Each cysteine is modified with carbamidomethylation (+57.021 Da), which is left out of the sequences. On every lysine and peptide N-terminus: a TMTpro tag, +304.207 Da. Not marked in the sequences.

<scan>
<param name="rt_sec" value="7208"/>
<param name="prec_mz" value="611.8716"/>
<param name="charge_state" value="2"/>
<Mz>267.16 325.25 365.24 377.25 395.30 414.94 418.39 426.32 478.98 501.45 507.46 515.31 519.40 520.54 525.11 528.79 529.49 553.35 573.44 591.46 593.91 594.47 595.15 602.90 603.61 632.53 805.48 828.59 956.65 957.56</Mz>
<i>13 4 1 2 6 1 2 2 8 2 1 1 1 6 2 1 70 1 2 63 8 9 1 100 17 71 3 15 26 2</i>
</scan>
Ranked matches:
- ITIPVQTF - 99%
PTMs: only the fixed ones; Theoretical neutral mass: 1221.7294 Da; Intensity explained: 69%; Cleavages seen: 5 of 7; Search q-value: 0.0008; From protein: Glial fibrillary acidic protein (Gfap, P03995); Specificity: one end was not made by the enzyme; Stretches of unproven order: P4-V5, T7-F8
Ion assignments:
267.16: y2
395.30: y3
591.46: y5
805.48: y7
418.39: b1
519.40: b2
632.53: b3
828.59: b5
956.65: b6
377.25: y3-H2O
501.45: b2-H2O
602.90: parent-H2O^2+
957.56: b6 isotope

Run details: Organism of origin: Mus musculus. Sample details: material: retina; mixed conditions: nine mouse strains at 4, 12 and 18 months, both sexes, plus pooled carrier channel. The digest was prepared with trypsin. Measured on Orbitrap Eclipse (CID). Fragment tolerance: 0.5 m/z.